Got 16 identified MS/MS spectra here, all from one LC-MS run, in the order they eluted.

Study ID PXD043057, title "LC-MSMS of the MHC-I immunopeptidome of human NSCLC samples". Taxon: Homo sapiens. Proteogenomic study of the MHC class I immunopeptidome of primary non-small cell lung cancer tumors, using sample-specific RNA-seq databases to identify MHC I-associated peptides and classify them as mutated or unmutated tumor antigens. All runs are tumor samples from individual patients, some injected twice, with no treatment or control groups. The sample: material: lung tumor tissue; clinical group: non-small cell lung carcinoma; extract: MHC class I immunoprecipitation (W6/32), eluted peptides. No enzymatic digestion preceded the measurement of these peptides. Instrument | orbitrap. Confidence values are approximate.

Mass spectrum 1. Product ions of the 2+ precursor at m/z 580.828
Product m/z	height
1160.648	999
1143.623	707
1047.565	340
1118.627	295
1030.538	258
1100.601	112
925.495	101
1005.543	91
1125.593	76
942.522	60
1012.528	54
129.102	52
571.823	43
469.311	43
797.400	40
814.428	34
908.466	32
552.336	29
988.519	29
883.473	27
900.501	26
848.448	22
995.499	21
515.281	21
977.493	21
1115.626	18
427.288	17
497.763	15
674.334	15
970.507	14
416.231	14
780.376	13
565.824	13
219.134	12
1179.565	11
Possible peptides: {"RRRESEKSL": 0.90}
What each peak is: {"219.134": "y2", "469.311": "b3", "515.281": "b8^2", "571.823": "parent-18^2", "674.334": "y6-18", "797.400": "b6-17", "814.428": "b6", "848.448": "y7", "925.495": "b7-17", "942.522": "b7", "1012.528": "b8-17", "1160.648": "parent"}

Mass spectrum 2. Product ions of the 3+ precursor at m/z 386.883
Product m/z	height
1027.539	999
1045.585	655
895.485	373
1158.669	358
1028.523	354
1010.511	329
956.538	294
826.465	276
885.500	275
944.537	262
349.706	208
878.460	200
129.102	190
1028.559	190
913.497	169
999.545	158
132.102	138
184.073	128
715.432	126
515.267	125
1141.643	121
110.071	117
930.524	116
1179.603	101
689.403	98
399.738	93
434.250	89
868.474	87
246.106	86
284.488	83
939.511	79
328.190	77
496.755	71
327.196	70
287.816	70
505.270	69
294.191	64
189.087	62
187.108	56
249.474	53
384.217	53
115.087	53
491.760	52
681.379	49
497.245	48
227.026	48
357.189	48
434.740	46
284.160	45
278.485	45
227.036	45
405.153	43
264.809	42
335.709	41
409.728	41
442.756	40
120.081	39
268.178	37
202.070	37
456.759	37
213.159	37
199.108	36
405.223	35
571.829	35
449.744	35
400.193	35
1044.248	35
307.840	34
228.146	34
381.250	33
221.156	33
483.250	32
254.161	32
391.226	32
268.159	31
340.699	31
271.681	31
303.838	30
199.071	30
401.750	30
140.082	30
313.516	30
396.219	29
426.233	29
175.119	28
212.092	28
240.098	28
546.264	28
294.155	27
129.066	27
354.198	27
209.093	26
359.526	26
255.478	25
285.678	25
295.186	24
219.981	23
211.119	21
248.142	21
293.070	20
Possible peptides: {"RRKEQQSNI": 0.98}
What each peak is: {"132.102": "y1", "221.156": "b3^2", "285.678": "b4^2", "340.699": "b5-18^2", "349.706": "b5^2", "405.223": "b6-17^2", "505.270": "b8-18^2", "681.379": "b5-17", "826.465": "b6", "885.500": "a7", "895.485": "b7-18", "913.497": "b7", "999.545": "a8", "1010.511": "b8-17", "1027.539": "b8"}

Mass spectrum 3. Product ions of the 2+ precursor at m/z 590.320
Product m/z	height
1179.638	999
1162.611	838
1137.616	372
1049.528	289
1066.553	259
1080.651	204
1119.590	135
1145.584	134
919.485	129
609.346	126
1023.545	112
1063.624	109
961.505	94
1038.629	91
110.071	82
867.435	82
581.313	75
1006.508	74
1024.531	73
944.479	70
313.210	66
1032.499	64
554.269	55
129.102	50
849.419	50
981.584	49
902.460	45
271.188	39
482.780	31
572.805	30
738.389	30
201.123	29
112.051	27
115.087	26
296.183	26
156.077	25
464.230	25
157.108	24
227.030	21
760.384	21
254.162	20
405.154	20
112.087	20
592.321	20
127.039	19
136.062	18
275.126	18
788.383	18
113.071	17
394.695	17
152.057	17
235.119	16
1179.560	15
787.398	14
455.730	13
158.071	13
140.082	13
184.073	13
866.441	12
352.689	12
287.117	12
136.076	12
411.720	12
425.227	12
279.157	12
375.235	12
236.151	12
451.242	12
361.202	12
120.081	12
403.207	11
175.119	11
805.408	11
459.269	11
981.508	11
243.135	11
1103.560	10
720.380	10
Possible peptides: {"RREEPHRSL": 0.99}
What each peak is: {"110.071": "imm H", "112.087": "imm R-17", "201.123": "y2-18", "296.183": "b2-17", "313.210": "b2", "375.235": "y3", "394.695": "b6-17^2", "403.207": "b6^2", "425.227": "b3-17", "554.269": "b4-17", "581.313": "parent-18^2", "592.321": "y5-17", "609.346": "y5", "720.380": "y6-18", "738.389": "y6", "787.398": "b6-18", "788.383": "b6-17", "805.408": "b6", "849.419": "y7-18", "867.435": "y7", "944.479": "b7-17", "961.505": "b7", "1006.508": "y8-17", "1179.638": "parent"}

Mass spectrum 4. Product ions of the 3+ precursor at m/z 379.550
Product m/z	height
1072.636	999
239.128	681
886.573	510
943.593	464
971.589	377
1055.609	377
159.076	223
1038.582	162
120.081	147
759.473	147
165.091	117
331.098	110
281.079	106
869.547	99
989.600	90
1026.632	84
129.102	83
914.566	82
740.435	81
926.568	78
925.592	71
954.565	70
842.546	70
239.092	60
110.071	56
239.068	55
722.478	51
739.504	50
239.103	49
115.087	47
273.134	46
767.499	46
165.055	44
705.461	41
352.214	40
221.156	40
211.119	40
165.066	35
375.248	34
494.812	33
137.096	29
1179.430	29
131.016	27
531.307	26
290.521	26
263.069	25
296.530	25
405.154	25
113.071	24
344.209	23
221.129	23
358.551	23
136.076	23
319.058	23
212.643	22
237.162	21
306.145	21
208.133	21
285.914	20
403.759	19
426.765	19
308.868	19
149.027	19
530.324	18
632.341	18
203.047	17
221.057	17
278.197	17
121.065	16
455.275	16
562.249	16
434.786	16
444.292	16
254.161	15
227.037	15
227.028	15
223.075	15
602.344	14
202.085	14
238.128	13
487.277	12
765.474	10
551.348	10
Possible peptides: {"KRRPKTFGM[+15.9949]": 0.90}
What each peak is: {"120.081": "imm F", "159.076": "y2-64", "212.643": "b3-17^2", "221.156": "b3^2", "223.075": "y2", "306.145": "y3-64", "375.248": "b6-18^2", "632.341": "y6-64", "739.504": "a6", "767.499": "b6", "886.573": "a7", "914.566": "b7", "943.593": "a8", "954.565": "b8-17", "971.589": "b8"}

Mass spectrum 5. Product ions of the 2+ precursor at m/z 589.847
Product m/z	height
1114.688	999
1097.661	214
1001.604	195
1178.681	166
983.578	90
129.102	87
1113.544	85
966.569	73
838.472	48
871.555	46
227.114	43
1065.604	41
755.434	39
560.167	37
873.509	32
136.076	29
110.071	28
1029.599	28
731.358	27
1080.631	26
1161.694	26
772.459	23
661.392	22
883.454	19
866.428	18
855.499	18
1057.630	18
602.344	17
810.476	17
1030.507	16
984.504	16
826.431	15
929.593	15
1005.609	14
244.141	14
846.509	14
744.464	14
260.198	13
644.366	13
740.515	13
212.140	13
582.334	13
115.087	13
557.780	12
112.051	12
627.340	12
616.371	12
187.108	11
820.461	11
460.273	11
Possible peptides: {"SRMIRKM[+15.9949]KL": 0.90}
What each peak is: {"227.114": "b2-17", "244.141": "b2", "260.198": "y2", "616.371": "a5", "627.340": "b5-17", "644.366": "b5", "740.515": "y6-64", "744.464": "a6", "755.434": "b6-17", "772.459": "b6", "855.499": "b7-64", "871.555": "y7-64", "1029.599": "b8-18", "1178.681": "parent"}

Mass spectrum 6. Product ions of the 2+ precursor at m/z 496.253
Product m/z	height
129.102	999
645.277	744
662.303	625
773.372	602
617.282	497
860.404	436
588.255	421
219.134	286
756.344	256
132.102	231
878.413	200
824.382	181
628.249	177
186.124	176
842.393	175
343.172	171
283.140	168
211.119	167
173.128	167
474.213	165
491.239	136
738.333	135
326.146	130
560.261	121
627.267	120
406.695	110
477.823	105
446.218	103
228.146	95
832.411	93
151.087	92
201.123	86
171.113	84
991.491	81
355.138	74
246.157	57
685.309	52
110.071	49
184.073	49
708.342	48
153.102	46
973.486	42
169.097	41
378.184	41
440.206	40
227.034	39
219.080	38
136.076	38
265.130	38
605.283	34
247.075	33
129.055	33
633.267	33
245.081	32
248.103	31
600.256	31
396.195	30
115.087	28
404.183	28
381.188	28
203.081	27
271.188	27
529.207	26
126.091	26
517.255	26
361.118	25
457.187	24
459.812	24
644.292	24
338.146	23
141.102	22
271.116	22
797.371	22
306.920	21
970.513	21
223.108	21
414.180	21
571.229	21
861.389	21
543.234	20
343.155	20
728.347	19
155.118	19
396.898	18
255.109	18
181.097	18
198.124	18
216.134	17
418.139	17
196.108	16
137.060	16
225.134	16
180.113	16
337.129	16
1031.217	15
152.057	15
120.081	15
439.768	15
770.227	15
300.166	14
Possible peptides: {"ARDMNGKSL": 0.99}
What each peak is: {"132.102": "y1", "186.124": "internal-GK", "198.124": "internal-KS-18", "201.123": "y2-18", "211.119": "b2-17", "216.134": "internal-KS", "219.080": "internal-DM-28", "219.134": "y2", "228.146": "b2", "247.075": "internal-DM", "300.166": "internal-NGK", "326.146": "b3-17", "343.172": "b3", "361.118": "internal-DMN", "378.184": "b7-18^2", "418.139": "internal-DMNG", "446.218": "a4", "457.187": "b4-17", "474.213": "b4", "560.261": "a5", "571.229": "b5-17", "588.255": "b5", "617.282": "a6", "627.267": "b6-18", "628.249": "b6-17", "645.277": "b6", "756.344": "b7-17", "773.372": "b7", "832.411": "a8", "842.393": "b8-18", "860.404": "b8"}

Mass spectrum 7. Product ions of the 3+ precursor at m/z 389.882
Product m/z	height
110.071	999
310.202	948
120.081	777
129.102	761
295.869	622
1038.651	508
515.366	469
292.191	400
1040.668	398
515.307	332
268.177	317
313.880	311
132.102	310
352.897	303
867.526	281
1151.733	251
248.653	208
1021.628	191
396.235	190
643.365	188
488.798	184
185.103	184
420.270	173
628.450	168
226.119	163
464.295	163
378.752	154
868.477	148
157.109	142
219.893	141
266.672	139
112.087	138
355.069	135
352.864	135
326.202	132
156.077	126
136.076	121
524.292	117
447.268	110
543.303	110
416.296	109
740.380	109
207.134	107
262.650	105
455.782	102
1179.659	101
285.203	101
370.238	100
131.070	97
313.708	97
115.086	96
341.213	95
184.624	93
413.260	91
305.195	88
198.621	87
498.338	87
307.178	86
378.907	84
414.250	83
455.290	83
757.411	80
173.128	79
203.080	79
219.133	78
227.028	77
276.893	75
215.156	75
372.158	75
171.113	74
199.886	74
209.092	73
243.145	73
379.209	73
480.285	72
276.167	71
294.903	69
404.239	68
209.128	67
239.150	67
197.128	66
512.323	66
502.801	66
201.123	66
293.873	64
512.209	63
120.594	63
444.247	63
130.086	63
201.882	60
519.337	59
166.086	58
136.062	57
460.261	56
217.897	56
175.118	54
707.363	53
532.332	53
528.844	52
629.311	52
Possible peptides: {"KRQFM[+15.9949]NKSL": 0.90}
What each peak is: {"112.087": "imm R-17", "120.081": "imm F", "132.102": "y1", "198.621": "b3-17^2", "201.123": "y2-18", "207.134": "b3^2", "219.133": "y2", "268.177": "b2-17", "285.203": "b2", "396.235": "b3-17", "413.260": "b3", "444.247": "y4-17", "543.303": "b4-17", "643.365": "b5-64", "707.363": "b5", "757.411": "b6-64"}
Probable second peptide in the scan: KRQQLVRKI/3 at m/z 390.26, with y3 416.296, y4 515.366, y5 628.450, y8 1040.668

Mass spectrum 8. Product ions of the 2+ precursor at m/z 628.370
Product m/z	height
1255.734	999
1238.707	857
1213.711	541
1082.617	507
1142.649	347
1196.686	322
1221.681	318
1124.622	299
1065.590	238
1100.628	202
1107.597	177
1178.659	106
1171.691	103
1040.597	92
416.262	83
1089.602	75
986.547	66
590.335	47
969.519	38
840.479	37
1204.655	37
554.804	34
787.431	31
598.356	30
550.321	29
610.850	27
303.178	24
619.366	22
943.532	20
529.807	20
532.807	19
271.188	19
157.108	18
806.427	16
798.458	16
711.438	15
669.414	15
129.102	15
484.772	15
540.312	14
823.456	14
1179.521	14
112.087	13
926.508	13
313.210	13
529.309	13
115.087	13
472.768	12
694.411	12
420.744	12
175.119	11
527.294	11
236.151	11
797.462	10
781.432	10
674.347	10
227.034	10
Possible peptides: {"RRRLEEQRL": 0.98}
What each peak is: {"112.087": "imm R-17", "313.210": "b2", "416.262": "y3", "420.744": "b6^2", "484.772": "b7^2", "527.294": "y4-18", "550.321": "y8^2", "619.366": "parent-18^2", "674.347": "y5", "694.411": "b5-17", "711.438": "b5", "787.431": "y6", "823.456": "b6-17", "840.479": "b6", "926.508": "y7-17", "943.532": "y7", "1082.617": "y8-17", "1255.734": "parent"}

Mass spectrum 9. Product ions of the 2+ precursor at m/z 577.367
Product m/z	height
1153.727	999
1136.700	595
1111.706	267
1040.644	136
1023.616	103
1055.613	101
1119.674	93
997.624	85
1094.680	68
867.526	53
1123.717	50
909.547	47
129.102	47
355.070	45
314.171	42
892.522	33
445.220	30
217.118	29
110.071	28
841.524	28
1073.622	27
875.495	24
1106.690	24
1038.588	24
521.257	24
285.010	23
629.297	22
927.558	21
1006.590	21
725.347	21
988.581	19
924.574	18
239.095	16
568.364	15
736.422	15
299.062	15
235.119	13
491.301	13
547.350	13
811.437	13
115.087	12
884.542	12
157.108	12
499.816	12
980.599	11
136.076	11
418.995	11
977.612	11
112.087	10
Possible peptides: {"RRQSPKRLL": 0.90}
What each peak is: {"112.087": "imm R-17", "568.364": "parent-18^2", "736.422": "b6-17", "841.524": "y7", "892.522": "b7-17", "909.547": "b7", "980.599": "y8-17", "997.624": "y8", "1153.727": "parent"}

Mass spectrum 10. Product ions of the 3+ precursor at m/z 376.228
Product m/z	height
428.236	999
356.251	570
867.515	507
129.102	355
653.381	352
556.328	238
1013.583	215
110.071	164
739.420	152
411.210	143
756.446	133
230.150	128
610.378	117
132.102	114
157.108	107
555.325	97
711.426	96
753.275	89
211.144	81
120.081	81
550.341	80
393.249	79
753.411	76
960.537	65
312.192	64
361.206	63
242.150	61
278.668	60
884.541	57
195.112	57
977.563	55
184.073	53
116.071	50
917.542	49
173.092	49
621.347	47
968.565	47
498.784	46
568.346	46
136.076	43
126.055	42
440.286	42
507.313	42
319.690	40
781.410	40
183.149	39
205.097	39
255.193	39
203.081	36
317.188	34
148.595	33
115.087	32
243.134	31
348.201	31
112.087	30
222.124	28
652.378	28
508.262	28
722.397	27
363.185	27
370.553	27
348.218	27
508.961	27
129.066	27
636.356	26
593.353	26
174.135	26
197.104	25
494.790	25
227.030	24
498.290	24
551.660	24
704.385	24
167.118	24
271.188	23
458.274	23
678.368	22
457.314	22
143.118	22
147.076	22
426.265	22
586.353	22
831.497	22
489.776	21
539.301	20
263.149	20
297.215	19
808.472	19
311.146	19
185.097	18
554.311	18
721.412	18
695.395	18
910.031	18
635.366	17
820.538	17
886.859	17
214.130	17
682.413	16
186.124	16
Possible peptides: {"RRDPLTKQI": 0.99}
What each peak is: {"112.087": "imm R-17", "132.102": "y1", "148.595": "b2-17^2", "157.108": "b2^2", "242.150": "y2-18", "243.134": "y2-17", "263.149": "b4^2", "312.192": "internal-PLT", "319.690": "b5^2", "361.206": "b6-18^2", "370.553": "parent-17^3", "411.210": "b3-17", "428.236": "b3", "440.286": "internal-PLTK", "489.776": "b8-17^2", "498.290": "b8^2", "508.262": "b4-17", "568.346": "internal-PLTKQ", "621.347": "b5-17", "682.413": "y6-17", "711.426": "a6", "721.412": "b6-18", "722.397": "b6-17", "739.420": "b6", "867.515": "b7", "977.563": "b8-18"}

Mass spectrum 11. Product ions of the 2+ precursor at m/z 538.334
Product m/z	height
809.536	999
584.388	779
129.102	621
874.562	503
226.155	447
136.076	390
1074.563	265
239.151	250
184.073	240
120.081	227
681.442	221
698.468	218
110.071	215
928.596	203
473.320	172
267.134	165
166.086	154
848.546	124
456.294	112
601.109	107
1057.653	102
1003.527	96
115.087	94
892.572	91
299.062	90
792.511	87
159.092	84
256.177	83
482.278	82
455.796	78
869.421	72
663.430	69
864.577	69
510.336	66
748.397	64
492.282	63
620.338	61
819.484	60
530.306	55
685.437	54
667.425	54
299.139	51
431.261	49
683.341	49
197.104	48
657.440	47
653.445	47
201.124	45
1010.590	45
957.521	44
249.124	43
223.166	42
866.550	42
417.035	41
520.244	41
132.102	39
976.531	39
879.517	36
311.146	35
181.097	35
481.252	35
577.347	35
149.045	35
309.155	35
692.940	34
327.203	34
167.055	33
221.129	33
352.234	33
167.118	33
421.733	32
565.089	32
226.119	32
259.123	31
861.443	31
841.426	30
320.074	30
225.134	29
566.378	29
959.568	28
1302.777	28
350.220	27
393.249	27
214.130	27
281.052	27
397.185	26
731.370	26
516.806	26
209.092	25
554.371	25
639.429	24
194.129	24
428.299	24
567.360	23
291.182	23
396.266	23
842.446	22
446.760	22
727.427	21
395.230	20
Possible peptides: {"VRISKPKTF": 0.99}
What each peak is: {"120.081": "imm F", "166.086": "y1", "239.151": "b2-17", "249.124": "y2-18", "256.177": "b2", "267.134": "y2", "327.203": "internal-PKT", "352.234": "b3-17", "395.230": "y3", "396.266": "b7-18^2", "428.299": "a4", "455.796": "b8^2", "456.294": "b4", "492.282": "y4", "566.378": "b5-18", "567.360": "b5-17", "584.388": "b5", "653.445": "a6", "663.430": "b6-18", "681.442": "b6", "792.511": "b7-17", "809.536": "b7", "892.572": "b8-18", "959.568": "y8-17"}

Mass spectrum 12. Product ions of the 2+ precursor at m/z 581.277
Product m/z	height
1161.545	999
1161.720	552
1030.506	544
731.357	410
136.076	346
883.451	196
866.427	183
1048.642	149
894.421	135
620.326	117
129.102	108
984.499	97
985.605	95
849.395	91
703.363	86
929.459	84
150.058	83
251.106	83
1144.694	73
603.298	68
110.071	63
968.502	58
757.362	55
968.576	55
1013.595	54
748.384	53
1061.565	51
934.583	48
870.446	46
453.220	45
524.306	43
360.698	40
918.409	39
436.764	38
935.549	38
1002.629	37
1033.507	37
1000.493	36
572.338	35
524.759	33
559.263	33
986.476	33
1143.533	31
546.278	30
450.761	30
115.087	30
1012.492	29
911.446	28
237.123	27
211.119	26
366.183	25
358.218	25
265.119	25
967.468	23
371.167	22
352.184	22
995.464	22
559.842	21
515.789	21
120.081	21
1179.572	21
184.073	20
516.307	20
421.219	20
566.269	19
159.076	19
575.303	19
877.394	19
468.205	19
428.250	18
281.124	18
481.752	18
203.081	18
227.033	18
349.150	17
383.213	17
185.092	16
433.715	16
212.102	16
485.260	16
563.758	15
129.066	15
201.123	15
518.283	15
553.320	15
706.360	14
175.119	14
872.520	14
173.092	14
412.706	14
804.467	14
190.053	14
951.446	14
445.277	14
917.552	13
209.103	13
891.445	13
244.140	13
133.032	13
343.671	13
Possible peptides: {"SRRYGQYTM": 0.99}
What each peak is: {"136.076": "imm Y", "150.058": "y1", "244.140": "b2", "251.106": "y2", "349.150": "internal-YGQ", "366.183": "b6-17^2", "383.213": "b3-17", "546.278": "b4-17", "603.298": "b5-17", "620.326": "b5", "731.357": "b6-17", "748.384": "b6", "883.451": "a7", "894.421": "b7-17", "911.446": "b7", "918.409": "y7", "984.499": "a8", "995.464": "b8-17", "1012.492": "b8", "1161.545": "parent"}

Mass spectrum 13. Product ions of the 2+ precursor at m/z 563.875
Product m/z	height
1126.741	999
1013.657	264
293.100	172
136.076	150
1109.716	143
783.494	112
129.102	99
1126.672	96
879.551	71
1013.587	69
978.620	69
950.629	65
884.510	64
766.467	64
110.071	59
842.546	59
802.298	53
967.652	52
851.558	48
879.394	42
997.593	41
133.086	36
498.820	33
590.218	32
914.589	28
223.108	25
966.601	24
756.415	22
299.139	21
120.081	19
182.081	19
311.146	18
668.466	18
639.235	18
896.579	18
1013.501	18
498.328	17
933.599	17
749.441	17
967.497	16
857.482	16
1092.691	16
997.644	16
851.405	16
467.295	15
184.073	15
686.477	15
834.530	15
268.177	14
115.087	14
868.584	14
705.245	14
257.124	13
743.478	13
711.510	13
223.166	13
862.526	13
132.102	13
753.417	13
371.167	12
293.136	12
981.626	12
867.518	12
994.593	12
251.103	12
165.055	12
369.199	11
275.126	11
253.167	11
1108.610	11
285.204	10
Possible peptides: {"KRVKRDLVL": 0.90}
What each peak is: {"132.102": "y1", "268.177": "b2-17", "285.204": "b2", "498.328": "b8^2", "668.466": "b5", "743.478": "y6", "766.467": "b6-17", "783.494": "b6", "842.546": "y7", "868.584": "a7", "879.551": "b7-17", "896.579": "b7", "978.620": "b8-17", "981.626": "y8-17", "1126.741": "parent"}

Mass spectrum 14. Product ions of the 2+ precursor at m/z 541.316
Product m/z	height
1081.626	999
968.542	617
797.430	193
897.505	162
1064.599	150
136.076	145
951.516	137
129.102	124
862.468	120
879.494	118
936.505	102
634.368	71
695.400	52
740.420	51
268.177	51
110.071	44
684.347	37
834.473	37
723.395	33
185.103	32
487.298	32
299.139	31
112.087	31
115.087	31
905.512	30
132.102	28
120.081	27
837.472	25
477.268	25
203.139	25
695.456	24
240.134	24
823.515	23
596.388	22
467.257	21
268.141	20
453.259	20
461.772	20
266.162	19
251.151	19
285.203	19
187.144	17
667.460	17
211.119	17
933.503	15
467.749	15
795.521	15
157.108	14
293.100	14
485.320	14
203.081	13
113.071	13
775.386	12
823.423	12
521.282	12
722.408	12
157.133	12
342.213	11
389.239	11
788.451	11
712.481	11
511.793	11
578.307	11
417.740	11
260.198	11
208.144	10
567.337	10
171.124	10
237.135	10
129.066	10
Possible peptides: {"KRYFGARAI": 0.99}
What each peak is: {"112.087": "imm R-17", "120.081": "imm F", "132.102": "y1", "136.076": "imm Y", "203.139": "y2", "268.177": "b2-17", "285.203": "b2", "342.213": "y3-17", "467.257": "b8-17^2", "477.268": "y8^2", "487.298": "y5", "578.307": "b4-17", "634.368": "y6", "695.400": "a6", "723.395": "b6", "797.430": "y7", "862.468": "b7-17", "879.494": "b7", "933.503": "b8-17", "936.505": "y8-17", "1081.626": "parent"}

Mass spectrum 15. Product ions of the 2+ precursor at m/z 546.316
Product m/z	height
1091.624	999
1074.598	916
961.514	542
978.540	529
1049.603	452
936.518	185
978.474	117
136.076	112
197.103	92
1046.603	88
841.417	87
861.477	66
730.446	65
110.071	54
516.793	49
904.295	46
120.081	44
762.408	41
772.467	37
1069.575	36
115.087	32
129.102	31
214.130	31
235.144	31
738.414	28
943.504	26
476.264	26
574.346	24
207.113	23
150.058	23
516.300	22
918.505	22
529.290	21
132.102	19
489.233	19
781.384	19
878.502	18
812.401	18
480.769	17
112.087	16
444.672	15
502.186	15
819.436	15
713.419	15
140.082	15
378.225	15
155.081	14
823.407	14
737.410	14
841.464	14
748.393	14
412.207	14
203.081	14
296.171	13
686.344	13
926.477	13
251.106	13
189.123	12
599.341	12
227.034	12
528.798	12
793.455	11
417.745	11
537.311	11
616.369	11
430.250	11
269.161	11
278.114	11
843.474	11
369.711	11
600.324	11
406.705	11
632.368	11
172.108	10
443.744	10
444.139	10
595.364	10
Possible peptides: {"GRVFRRMGL": 0.90}
What each peak is: {"112.087": "imm R-17", "120.081": "imm F", "132.102": "y1", "189.123": "y2", "197.103": "b2-17", "214.130": "b2", "296.171": "b3-17", "378.225": "b6-17^2", "443.744": "b7-17^2", "476.264": "y4", "480.769": "b8^2", "537.311": "parent-18^2", "599.341": "b5-17", "616.369": "b5", "632.368": "y5", "762.408": "y6-17", "772.467": "b6", "861.477": "y7-17", "878.502": "y7", "943.504": "b8-17", "1091.624": "parent"}

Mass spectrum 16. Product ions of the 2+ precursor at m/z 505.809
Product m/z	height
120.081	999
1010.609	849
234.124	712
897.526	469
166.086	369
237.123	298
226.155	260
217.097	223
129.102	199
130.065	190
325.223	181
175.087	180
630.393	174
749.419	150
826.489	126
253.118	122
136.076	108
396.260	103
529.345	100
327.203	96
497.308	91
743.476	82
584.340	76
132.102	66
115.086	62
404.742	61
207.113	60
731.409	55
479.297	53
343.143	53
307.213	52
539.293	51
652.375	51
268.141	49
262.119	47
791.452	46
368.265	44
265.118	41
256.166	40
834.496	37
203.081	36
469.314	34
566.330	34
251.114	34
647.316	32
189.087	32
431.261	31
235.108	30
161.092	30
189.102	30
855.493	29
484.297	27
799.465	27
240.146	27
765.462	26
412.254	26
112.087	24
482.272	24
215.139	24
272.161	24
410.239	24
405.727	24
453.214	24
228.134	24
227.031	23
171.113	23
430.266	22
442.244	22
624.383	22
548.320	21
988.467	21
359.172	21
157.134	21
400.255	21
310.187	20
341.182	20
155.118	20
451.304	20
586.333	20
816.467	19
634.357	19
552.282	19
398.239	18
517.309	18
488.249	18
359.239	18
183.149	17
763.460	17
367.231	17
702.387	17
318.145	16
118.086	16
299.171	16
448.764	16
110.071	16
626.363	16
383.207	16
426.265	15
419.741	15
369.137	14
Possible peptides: {"[-17.0265]-QRITGLRAL": 0.90}
What each peak is: {"112.087": "imm R-17", "132.102": "y1", "240.146": "a2", "251.114": "b2-17", "268.141": "b2", "359.239": "y3", "404.742": "b7^2", "482.272": "b4", "529.345": "y5", "539.293": "b5", "624.383": "a6", "630.393": "y6", "652.375": "b6", "743.476": "y7", "791.452": "b7-17", "1010.609": "parent"}